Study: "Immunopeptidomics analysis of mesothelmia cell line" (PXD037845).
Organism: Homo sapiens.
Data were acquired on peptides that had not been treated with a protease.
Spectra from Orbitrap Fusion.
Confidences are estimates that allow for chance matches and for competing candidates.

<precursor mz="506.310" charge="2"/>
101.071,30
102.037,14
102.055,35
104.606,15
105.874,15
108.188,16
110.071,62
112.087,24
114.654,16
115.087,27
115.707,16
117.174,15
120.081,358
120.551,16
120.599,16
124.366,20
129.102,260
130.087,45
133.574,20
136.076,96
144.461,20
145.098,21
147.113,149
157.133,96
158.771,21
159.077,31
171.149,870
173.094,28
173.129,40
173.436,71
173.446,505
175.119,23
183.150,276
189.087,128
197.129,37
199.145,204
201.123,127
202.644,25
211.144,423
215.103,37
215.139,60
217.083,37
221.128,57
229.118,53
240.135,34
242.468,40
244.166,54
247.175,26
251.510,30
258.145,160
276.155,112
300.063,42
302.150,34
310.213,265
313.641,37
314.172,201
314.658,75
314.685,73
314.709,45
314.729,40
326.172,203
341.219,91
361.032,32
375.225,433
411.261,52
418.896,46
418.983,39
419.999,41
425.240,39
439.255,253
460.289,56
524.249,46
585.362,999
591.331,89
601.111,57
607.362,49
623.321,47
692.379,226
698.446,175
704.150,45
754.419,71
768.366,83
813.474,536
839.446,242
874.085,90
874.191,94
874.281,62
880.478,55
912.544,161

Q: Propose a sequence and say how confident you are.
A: VVDIPIVEK (0.99)

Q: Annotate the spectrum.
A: 102.055 imm E, 129.102 y1-18, 130.087 y1-17, 147.113 y1, 171.149 a2, 183.150 internal IP-28, 199.145 b2, 201.123 internal DI-28, 211.144 internal IP, 215.103 internal VD, 229.118 internal DI, 258.145 y2-18, 276.155 y2, 310.213 internal PIV, 314.172 b3, 326.172 internal DIP, 375.225 y3, 425.240 internal VDIP, 439.255 internal DIPI, 585.362 y5, 698.446 y6, 813.474 y7, 912.544 y8

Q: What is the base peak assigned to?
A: m/z 585.362 is assigned as y5, that is, the last 5 residues (PIVEK), charge 1+.

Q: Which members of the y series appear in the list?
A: y1, y2, y3, y5, y6, y7 and y8.

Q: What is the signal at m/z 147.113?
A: The ion y1 accounts for m/z 147.113: the last residue (K), charge 1+.